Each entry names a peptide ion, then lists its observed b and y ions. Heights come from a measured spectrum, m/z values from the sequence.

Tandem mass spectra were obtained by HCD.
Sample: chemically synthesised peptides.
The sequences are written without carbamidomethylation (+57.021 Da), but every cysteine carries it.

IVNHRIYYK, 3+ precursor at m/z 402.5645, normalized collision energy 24
m/z 993.526, Int. 2 [y7]
m/z 896.510, Int. 5 [b7]
m/z 879.484, Int. 9 [y6]
m/z 742.425, Int. 9 [y5]
m/z 620.363, Int. 7 [b5]
m/z 586.324, Int. 11 [y4]
m/z 546.801, Int. 900 [y8^2+]
m/z 530.290, Int. 40 [b8^2+]
m/z 497.267, Int. 1000 [y7^2+]
m/z 473.239, Int. 16 [y3]
m/z 464.262, Int. 3 [b4]
m/z 448.759, Int. 54 [b7^2+]
m/z 440.245, Int. 108 [y6^2+]
m/z 371.716, Int. 26 [y5^2+]
m/z 367.227, Int. 15 [b6^2+]
m/z 327.203, Int. 7 [b3]
m/z 310.685, Int. 23 [b5^2+]
m/z 310.176, Int. 50 [y2]
m/z 213.160, Int. 98 [b2]
m/z 147.113, Int. 60 [y1]

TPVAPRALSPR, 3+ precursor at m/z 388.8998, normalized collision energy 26
m/z 543.325, Int. 10 [y5]
m/z 532.322, Int. 548 [y10^2+]
m/z 483.796, Int. 1000 [y9^2+]
m/z 472.288, Int. 4 [y4]
m/z 434.262, Int. 518 [y8^2+]
m/z 398.743, Int. 136 [y7^2+]
m/z 369.213, Int. 8 [b4]
m/z 359.204, Int. 10 [y3]
m/z 350.217, Int. 4 [y6^2+]
m/z 311.687, Int. 1 [b6^2+]
m/z 298.176, Int. 17 [b3]
m/z 272.172, Int. 5 [y2]
m/z 272.166, Int. 5 [y5^2+]
m/z 199.108, Int. 63 [b2]
m/z 180.106, Int. 1 [y3^2+]
m/z 175.119, Int. 11 [y1]

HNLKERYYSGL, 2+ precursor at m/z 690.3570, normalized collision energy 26
m/z 1242.648, Int. 421 [y10]
m/z 1128.605, Int. 701 [y9]
m/z 1015.521, Int. 317 [y8]
m/z 887.426, Int. 173 [y7]
m/z 624.810, Int. 160 [b10^2+]
m/z 622.331, Int. 406 [b5]
m/z 621.828, Int. 1000 [y10^2+]
m/z 596.299, Int. 371 [b9^2+]
m/z 552.783, Int. 363 [b8^2+]
m/z 365.193, Int. 203 [b3]
m/z 252.109, Int. 696 [b2]

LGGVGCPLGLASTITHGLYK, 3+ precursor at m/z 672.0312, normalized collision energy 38
m/z 1470.832, Int. 168 [y14]
m/z 1373.779, Int. 80 [y13]
m/z 1260.695, Int. 356 [y12]
m/z 1203.673, Int. 80 [y11]
m/z 1090.589, Int. 445 [y10]
m/z 1019.552, Int. 289 [y9]
m/z 932.520, Int. 143 [y8]
m/z 924.497, Int. 52 [b10]
m/z 831.472, Int. 163 [y7]
m/z 811.413, Int. 147 [b9]
m/z 796.417, Int. 39 [b17^2+]
m/z 735.919, Int. 282 [y14^2+]
m/z 718.388, Int. 378 [y6]
m/z 687.393, Int. 63 [y13^2+]
m/z 641.308, Int. 42 [b7]
m/z 630.851, Int. 72 [y12^2+]
m/z 617.341, Int. 312 [y5]
m/z 545.798, Int. 49 [y10^2+]
m/z 544.255, Int. 112 [b6]
m/z 510.280, Int. 88 [y9^2+]
m/z 480.282, Int. 272 [y4]
m/z 327.203, Int. 104 [b4]
m/z 310.176, Int. 206 [y2]
m/z 228.134, Int. 1000 [b3]
m/z 171.113, Int. 499 [b2]
m/z 147.113, Int. 185 [y1]

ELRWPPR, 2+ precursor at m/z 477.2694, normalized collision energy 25
m/z 779.420, Int. 32 [b6]
m/z 585.314, Int. 30 [b4]
m/z 555.304, Int. 97 [y4]
m/z 412.748, Int. 1000 [y6^2+]
m/z 399.235, Int. 63 [b3]
m/z 369.224, Int. 157 [y3]
m/z 356.206, Int. 26 [y5^2+]
m/z 175.119, Int. 102 [y1]

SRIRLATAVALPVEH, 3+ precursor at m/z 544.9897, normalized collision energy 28
m/z 1152.721, Int. 13 [b11]
m/z 1039.637, Int. 5 [b10]
m/z 764.430, Int. 7 [y7]
m/z 739.446, Int. 1000 [b14^2+]
m/z 695.414, Int. 10 [y13^2+]
m/z 674.925, Int. 427 [b13^2+]
m/z 665.362, Int. 19 [y6]
m/z 626.410, Int. 10 [b5]
m/z 625.391, Int. 108 [b12^2+]
m/z 594.325, Int. 13 [y5]
m/z 576.864, Int. 459 [b11^2+]
m/z 520.322, Int. 103 [b10^2+]
m/z 484.804, Int. 22 [b9^2+]
m/z 481.241, Int. 85 [y4]
m/z 435.269, Int. 8 [b8^2+]
m/z 399.751, Int. 7 [b7^2+]
m/z 384.188, Int. 11 [y3]
m/z 349.227, Int. 3 [b6^2+]
m/z 285.119, Int. 159 [y2]
m/z 257.166, Int. 8 [b4^2+]
m/z 244.140, Int. 5 [b2]
m/z 241.124, Int. 4 [y4^2+]
m/z 156.077, Int. 661 [y1]

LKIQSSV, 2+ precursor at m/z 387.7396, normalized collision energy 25
m/z 661.388, Int. 774 [y6]
m/z 657.393, Int. 408 [b6]
m/z 570.361, Int. 185 [b5]
m/z 533.293, Int. 135 [y5]
m/z 483.329, Int. 220 [b4]
m/z 420.209, Int. 103 [y4]
m/z 355.270, Int. 226 [b3]
m/z 292.150, Int. 296 [y3]
m/z 285.684, Int. 67 [b5^2+]
m/z 242.186, Int. 563 [b2]
m/z 205.118, Int. 670 [y2]
m/z 118.086, Int. 1000 [y1]

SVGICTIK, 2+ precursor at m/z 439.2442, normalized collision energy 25
m/z 790.449, Int. 8 [y7]
m/z 731.376, Int. 1 [b7]
m/z 691.381, Int. 1000 [y6]
m/z 634.359, Int. 30 [y5]
m/z 521.275, Int. 86 [y4]
m/z 395.728, Int. 35 [y7^2+]
m/z 361.245, Int. 21 [y3]
m/z 357.213, Int. 5 [b4]
m/z 346.194, Int. 9 [y6^2+]
m/z 317.683, Int. 3 [y5^2+]
m/z 261.141, Int. 1 [y4^2+]
m/z 260.197, Int. 13 [y2]
m/z 244.129, Int. 36 [b3]
m/z 187.108, Int. 282 [b2]
m/z 147.113, Int. 18 [y1]

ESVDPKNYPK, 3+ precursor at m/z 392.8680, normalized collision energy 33
m/z 861.446, Int. 23 [y7]
m/z 746.420, Int. 116 [y6]
m/z 649.367, Int. 370 [y5]
m/z 524.277, Int. 16 [y9^2+]
m/z 521.272, Int. 252 [y4]
m/z 480.761, Int. 8 [y8^2+]
m/z 431.227, Int. 28 [y7^2+]
m/z 431.177, Int. 12 [b4]
m/z 407.229, Int. 121 [y3]
m/z 373.713, Int. 1000 [y6^2+]
m/z 325.187, Int. 28 [y5^2+]
m/z 244.166, Int. 430 [y2]
m/z 217.082, Int. 39 [b2]
m/z 147.113, Int. 168 [y1]

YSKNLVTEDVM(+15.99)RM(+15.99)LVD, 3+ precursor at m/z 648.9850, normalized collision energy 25
m/z 1050.510, Int. 19 [b9]
m/z 906.455, Int. 15 [b15^2+]
m/z 856.921, Int. 214 [b14^2+]
m/z 847.926, Int. 22 [y14^2+]
m/z 806.441, Int. 15 [b7]
m/z 800.379, Int. 114 [b13^2+]
m/z 796.369, Int. 20 [y6]
m/z 726.861, Int. 25 [b12^2+]
m/z 726.857, Int. 25 [y12^2+]
m/z 705.393, Int. 37 [b6]
m/z 649.334, Int. 1000 [y5]
m/z 606.325, Int. 23 [b5]
m/z 575.293, Int. 13 [b10^2+]
m/z 525.759, Int. 43 [b9^2+]
m/z 403.724, Int. 11 [b7^2+]
m/z 353.200, Int. 16 [b6^2+]
m/z 251.103, Int. 11 [b2]
m/z 247.124, Int. 17 [b4^2+]
m/z 233.113, Int. 51 [y2]
m/z 134.045, Int. 58 [y1]

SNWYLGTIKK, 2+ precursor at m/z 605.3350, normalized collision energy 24
m/z 1008.588, Int. 748 [y8]
m/z 935.462, Int. 37 [b8]
m/z 822.508, Int. 1000 [y7]
m/z 721.330, Int. 28 [b6]
m/z 664.309, Int. 117 [b5]
m/z 659.445, Int. 686 [y6]
m/z 561.819, Int. 227 [y9^2+]
m/z 551.225, Int. 204 [b4]
m/z 546.361, Int. 618 [y5]
m/z 504.797, Int. 816 [y8^2+]
m/z 489.340, Int. 70 [y4]
m/z 388.292, Int. 48 [y3]
m/z 388.162, Int. 499 [b3]
m/z 275.208, Int. 122 [y2]
m/z 202.082, Int. 566 [b2]
m/z 147.113, Int. 165 [y1]

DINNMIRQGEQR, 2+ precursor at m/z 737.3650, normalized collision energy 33
m/z 1299.611, Int. 78 [b11]
m/z 1171.552, Int. 223 [b10]
m/z 857.430, Int. 62 [b7]
m/z 679.852, Int. 1000 [y11^2+]
m/z 617.300, Int. 167 [y5]
m/z 588.245, Int. 74 [b5]
m/z 489.242, Int. 92 [y4]
m/z 457.204, Int. 76 [b4]
m/z 303.178, Int. 277 [y2]
m/z 229.118, Int. 81 [b2]
m/z 175.119, Int. 527 [y1]